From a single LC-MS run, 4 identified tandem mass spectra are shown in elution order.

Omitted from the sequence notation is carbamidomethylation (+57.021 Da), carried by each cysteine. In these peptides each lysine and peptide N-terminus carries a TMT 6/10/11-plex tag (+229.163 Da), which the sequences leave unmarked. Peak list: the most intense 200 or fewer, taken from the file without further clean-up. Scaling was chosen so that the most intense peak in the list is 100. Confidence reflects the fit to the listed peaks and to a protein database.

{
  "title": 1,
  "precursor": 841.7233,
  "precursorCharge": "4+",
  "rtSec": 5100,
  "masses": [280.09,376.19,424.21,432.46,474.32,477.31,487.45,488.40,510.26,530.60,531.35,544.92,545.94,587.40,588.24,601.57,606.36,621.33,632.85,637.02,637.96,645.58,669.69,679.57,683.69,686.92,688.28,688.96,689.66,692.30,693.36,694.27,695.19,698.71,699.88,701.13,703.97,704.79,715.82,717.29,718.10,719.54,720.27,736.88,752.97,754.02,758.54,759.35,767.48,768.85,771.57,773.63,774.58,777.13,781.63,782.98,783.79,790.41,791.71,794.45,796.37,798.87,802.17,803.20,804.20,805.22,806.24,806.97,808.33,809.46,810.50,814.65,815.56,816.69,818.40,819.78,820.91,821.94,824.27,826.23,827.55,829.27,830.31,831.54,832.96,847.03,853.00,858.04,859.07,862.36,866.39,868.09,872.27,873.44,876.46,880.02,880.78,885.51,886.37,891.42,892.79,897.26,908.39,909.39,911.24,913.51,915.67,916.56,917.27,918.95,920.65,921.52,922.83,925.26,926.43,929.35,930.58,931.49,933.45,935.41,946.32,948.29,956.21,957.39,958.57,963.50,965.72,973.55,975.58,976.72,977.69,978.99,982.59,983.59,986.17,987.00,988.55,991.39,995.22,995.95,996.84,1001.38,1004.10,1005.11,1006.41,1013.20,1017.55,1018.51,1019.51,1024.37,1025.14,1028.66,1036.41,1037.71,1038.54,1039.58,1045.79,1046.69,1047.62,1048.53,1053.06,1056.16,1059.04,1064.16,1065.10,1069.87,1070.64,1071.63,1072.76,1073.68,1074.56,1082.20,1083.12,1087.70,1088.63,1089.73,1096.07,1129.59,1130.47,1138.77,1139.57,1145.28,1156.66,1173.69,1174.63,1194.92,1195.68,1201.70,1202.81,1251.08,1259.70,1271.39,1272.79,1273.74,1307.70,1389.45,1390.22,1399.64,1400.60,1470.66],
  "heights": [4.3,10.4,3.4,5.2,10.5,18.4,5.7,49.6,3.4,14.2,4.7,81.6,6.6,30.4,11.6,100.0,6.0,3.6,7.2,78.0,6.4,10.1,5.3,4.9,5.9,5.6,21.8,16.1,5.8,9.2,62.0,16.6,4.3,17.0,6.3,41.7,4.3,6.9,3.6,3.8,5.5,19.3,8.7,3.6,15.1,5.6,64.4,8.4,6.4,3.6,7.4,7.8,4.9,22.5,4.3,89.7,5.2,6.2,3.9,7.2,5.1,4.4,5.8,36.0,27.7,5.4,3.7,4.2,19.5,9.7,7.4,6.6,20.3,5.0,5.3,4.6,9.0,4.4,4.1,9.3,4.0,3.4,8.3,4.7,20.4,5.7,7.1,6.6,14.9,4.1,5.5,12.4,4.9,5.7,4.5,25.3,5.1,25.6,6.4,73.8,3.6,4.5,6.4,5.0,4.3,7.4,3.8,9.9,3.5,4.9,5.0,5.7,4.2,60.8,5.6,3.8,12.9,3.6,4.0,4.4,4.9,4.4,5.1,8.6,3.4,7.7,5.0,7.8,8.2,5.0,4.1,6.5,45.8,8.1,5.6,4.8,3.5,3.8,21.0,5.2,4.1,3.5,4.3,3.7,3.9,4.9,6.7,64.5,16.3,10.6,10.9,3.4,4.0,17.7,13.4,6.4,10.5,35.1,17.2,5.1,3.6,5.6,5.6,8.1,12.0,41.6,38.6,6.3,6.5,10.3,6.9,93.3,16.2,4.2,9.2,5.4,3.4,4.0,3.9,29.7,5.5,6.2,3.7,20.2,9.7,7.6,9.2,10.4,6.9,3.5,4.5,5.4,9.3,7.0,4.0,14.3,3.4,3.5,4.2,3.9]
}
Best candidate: KPYQLIAQDNETEKPIDSETK 99%
Fragment annotation: 376.19 [y1]; 477.31 [y2]; 488.40 [b4^2]; 544.92 [b5^2]; 587.40 [b1]; 588.24 [b1 iso1]; 601.57 [b6^2]; 606.36 [y3]; 637.02 [b7^2]; 693.36 [y4]; 694.27 [y4 iso1]; 701.13 [b8^2]; 752.97 [y9^2]; 758.54 [b9^2]; 782.98 [b14^3]; 803.20 [y10^2]; 808.33 [y5]; 809.46 [y5 iso1]; 815.56 [b10^2]; 868.09 [y11^2]; 880.02 [b11^2]; 891.42 [b17^3]; 925.26 [y12^2]; 930.58 [b12^2]; 975.58 [b4]; 976.72 [b4 iso1]; 982.59 [y13^2]; 995.22 [b13^2]; 1018.51 [y7]; 1019.51 [y7 iso1]; 1037.71 [y14-H2O^2]; 1046.69 [y14^2]; 1082.20 [y15^2]; 1088.63 [b5]; 1089.73 [b5 iso1]; 1138.77 [y16^2]; 1173.69 [b14^2 or a6]; 1201.70 [b6]; 1202.81 [b6 iso1]; 1272.79 [b7]; 1273.74 [b7 iso1]; 1389.45 [y20^2]

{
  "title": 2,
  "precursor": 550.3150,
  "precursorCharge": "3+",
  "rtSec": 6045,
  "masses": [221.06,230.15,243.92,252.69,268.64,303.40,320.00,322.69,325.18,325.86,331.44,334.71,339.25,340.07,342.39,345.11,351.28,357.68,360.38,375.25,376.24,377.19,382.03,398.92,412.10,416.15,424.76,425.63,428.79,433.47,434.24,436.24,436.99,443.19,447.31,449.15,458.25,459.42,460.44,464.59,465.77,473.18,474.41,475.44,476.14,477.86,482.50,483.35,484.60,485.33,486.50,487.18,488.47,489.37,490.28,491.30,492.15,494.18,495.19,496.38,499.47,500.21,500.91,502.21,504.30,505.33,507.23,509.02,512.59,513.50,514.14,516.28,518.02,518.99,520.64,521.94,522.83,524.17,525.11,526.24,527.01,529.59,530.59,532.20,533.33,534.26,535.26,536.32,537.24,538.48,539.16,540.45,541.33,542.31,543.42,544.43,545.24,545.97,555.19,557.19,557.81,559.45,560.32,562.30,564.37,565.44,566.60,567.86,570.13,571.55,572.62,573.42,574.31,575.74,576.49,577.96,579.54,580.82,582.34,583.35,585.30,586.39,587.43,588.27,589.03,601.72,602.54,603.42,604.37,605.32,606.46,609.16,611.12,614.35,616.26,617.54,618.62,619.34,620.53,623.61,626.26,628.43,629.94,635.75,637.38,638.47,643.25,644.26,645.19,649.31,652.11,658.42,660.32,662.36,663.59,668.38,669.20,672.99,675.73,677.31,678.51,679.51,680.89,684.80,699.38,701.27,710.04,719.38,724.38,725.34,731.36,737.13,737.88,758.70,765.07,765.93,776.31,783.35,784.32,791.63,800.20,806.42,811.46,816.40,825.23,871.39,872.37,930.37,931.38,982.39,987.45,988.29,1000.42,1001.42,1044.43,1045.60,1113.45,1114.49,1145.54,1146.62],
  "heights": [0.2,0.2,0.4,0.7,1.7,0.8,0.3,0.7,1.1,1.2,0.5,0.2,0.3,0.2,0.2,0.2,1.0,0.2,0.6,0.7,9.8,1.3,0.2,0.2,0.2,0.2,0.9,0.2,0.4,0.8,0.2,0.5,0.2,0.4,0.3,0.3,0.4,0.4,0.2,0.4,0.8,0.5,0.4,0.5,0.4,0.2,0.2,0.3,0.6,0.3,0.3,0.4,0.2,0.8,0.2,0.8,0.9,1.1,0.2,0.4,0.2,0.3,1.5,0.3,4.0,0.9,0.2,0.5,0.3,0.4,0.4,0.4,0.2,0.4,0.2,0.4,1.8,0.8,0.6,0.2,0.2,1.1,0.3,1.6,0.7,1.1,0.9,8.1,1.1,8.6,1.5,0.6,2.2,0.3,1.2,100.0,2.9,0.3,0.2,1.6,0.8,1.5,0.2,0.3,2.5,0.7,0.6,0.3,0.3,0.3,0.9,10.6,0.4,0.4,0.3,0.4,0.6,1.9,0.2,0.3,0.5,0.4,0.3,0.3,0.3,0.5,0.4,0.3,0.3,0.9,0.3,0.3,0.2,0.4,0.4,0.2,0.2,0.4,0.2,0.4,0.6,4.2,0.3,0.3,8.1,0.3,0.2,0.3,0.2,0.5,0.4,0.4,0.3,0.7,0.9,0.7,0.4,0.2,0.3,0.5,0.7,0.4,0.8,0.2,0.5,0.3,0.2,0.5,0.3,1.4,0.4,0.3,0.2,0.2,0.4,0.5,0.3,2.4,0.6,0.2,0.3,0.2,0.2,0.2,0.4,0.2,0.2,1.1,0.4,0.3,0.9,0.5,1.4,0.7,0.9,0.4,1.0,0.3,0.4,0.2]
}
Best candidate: VEPLDFGGTQK 90%
Fragment annotation: 376.24 [y1]; 377.19 [y1 iso1]; 504.30 [y2]; 505.33 [y2 iso1]; 544.43 [precursor-H2O^3]; 564.37 [b9-H2O^2]; 573.42 [b9^2]; 628.43 [b10-H2O^2]; 637.38 [b10^2]; 783.35 [b5]; 784.32 [b5 iso1]

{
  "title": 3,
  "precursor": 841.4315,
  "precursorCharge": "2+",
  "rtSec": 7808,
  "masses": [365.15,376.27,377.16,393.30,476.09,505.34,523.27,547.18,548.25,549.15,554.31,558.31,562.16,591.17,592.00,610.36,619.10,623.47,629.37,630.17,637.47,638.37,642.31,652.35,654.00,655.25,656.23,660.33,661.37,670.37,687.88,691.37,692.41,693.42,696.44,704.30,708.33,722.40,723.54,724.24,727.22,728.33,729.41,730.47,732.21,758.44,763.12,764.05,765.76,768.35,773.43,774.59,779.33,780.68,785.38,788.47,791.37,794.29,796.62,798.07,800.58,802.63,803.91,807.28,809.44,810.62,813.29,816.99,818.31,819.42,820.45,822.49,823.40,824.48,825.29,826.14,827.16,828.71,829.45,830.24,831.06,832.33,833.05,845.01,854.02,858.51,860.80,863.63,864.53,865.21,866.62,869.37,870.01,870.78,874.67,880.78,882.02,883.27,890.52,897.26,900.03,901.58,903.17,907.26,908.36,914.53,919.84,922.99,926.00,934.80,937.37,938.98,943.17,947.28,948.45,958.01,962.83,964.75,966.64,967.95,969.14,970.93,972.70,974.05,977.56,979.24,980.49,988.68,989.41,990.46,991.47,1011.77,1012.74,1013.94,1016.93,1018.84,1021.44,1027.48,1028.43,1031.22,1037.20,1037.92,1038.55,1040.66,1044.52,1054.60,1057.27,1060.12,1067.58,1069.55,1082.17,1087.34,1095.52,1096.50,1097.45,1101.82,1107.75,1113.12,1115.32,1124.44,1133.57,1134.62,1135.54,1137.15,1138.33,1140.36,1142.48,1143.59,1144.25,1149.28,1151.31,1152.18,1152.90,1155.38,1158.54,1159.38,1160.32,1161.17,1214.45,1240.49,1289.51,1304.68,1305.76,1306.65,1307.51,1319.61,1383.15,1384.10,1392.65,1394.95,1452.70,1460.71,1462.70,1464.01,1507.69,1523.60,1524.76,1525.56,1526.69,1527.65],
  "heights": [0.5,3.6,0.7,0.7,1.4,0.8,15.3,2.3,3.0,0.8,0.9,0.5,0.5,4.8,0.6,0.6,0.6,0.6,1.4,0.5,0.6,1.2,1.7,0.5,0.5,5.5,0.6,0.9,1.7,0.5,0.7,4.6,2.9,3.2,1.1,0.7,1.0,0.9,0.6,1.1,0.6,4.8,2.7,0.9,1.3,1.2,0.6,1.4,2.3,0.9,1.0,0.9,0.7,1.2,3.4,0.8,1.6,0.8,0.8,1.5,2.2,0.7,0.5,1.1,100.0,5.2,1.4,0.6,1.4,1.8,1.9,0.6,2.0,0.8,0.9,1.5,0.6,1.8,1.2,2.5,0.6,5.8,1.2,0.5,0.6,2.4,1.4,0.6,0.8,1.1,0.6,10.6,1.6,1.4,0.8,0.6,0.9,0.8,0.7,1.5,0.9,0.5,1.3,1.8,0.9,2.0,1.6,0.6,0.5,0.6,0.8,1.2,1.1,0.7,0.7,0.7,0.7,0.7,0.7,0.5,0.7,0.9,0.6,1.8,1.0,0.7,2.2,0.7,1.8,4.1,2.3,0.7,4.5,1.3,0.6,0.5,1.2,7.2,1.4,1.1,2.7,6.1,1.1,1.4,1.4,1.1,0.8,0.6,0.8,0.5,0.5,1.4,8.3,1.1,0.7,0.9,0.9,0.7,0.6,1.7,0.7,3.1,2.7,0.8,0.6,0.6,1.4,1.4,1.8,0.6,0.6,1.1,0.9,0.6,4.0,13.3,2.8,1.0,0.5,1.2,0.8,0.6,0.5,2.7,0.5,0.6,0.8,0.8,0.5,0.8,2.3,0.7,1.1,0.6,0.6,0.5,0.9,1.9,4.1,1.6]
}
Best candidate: YM[Oxidation]DIEFDFK 90%
Fragment annotation: 376.27 [y1]; 377.16 [y1 iso1]; 523.27 [y2]; 655.25 [b3]; 656.23 [b3 iso1]; 785.38 [y4]; 832.33 [precursor-H2O^2]; 869.37 [a5]; 1027.48 [y6]; 1028.43 [y6 iso1]; 1159.38 [b7]; 1160.32 [b7 iso1]; 1306.65 [b8]; 1307.51 [b8 iso1]

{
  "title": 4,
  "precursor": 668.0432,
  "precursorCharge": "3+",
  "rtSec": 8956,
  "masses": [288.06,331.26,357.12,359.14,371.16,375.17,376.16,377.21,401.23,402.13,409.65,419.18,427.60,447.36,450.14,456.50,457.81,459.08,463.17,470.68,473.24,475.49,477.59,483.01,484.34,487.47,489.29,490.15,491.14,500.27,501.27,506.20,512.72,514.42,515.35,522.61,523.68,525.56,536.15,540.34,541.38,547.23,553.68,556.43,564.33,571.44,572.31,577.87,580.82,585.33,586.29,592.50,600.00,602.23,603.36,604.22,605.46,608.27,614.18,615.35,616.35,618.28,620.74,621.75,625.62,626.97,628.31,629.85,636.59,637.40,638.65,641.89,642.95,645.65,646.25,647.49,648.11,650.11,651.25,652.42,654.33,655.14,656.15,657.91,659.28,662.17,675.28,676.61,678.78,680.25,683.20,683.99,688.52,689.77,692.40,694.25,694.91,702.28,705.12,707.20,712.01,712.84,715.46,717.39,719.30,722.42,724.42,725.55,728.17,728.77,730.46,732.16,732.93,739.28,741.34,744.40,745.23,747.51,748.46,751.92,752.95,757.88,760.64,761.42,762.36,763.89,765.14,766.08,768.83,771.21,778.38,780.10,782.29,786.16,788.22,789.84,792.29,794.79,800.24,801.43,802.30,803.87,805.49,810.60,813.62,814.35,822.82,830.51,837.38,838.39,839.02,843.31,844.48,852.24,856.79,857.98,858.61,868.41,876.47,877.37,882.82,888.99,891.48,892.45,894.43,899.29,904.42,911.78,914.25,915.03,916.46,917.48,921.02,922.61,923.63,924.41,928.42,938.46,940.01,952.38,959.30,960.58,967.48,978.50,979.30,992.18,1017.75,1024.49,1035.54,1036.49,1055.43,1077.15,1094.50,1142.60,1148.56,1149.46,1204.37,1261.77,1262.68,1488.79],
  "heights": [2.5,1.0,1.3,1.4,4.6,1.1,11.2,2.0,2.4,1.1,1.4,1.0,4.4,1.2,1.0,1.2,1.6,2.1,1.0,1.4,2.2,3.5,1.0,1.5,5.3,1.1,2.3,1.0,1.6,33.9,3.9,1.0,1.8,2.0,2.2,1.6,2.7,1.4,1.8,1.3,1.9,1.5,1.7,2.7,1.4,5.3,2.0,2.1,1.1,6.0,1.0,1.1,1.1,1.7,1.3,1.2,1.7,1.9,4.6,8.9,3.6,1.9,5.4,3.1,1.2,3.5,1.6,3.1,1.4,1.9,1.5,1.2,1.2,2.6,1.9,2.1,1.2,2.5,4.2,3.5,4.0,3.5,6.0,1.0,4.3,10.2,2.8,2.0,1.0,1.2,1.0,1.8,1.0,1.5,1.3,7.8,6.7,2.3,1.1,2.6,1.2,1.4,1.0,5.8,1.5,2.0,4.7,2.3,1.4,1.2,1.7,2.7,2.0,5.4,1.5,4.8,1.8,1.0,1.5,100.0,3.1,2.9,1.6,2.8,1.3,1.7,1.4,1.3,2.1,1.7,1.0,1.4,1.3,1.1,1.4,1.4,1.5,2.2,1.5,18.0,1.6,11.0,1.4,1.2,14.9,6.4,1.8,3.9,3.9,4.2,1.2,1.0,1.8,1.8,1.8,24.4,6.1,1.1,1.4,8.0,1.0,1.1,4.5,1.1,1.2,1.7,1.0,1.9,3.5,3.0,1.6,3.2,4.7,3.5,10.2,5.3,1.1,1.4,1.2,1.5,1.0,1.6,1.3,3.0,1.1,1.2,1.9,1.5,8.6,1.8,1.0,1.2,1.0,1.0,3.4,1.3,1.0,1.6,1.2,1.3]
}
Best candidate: ERPELLGSFEDVLIR 99%
Fragment annotation: 288.06 [y2]; 401.23 [y3]; 500.27 [y4]; 501.27 [y4 iso1]; 515.35 [b2]; 556.43 [b8^2]; 615.35 [y5]; 616.35 [y5 iso1]; 629.85 [b9^2]; 662.17 [precursor-H2O^3]; 751.92 [b11^2]; 801.43 [b12^2]; 813.62 [y14-H2O^2]; 857.98 [b13^2]; 891.48 [y7]; 892.45 [y7 iso1]; 978.50 [y8]; 1035.54 [y9]; 1036.49 [y9 iso1]; 1148.56 [y10]; 1149.46 [y10 iso1]

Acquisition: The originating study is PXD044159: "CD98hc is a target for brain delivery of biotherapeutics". The sample was sourced from Homo sapiens. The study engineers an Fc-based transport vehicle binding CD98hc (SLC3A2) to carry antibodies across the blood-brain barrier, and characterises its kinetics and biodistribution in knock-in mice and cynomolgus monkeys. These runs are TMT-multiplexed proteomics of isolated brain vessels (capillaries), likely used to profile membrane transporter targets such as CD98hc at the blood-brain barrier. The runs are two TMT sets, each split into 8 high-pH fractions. Digest: trypsin. For these measurements the instrument was Orbitrap Fusion and fragmentation was done by CID. Expect fragment mass errors of up to 0.5 m/z.